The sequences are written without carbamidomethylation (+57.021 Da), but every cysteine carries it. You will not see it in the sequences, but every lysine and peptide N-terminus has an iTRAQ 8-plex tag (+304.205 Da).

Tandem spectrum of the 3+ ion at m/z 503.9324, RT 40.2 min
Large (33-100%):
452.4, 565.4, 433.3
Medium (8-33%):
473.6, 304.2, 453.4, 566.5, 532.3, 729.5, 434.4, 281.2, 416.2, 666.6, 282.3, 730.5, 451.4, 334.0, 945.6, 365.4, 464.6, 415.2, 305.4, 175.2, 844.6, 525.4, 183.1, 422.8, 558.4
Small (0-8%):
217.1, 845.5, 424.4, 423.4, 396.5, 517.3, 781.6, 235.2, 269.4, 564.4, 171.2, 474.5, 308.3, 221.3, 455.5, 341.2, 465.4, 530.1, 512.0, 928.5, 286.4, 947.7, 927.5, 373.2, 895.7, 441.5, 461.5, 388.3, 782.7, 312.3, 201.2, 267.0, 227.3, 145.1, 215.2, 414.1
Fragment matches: [(175.2, "y1"), (304.2, "y2"), (433.3, "y3"), (532.3, "y4"), (308.3, "y5²⁺"), (729.5, "y6"), (365.4, "y6²⁺"), (844.6, "y7"), (422.8, "y7²⁺"), (945.6, "y8"), (473.6, "y8²⁺"), (452.4, "b1"), (565.4, "b2"), (666.6, "b3"), (334.0, "b3²⁺"), (781.6, "b4"), (895.7, "b5"), (415.2, "y3-H2O"), (416.2, "y3-NH3"), (928.5, "y8-NH3"), (424.4, "a1"), (434.4, "y3 iso1"), (453.4, "b1 iso1"), (566.5, "b2 iso1")]
Matches:
- FITDNT[Dehydrated]VEER: 0.90
PTMs: dehydration on T6
Calculated mass: 1508.7778 Da
Precursor error: -1.6 ppm
Share of listed intensity explained: 66%
Cleavages seen: 9 of 9
Protein: SWI/SNF related, matrix associated, actin dependent regulator of chromatin, subfamily a, member 5 (Smarca5, A0A8I5ZQQ5)
Protein positions: 606-615
Measured neutral mass: 1508.775 Da
Order taken from the database: none

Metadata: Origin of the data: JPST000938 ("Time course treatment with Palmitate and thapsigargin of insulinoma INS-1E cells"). Source organism: Rattus rattus. Sample conditions: material: INS-1E insulinoma cells; strain: INS-1E. Enzyme used for proteolysis: trypsin. Instrument and fragmentation method: LTQ Orbitrap Velos, CID. Fragment masses are of low resolution, good to about 0.5 m/z.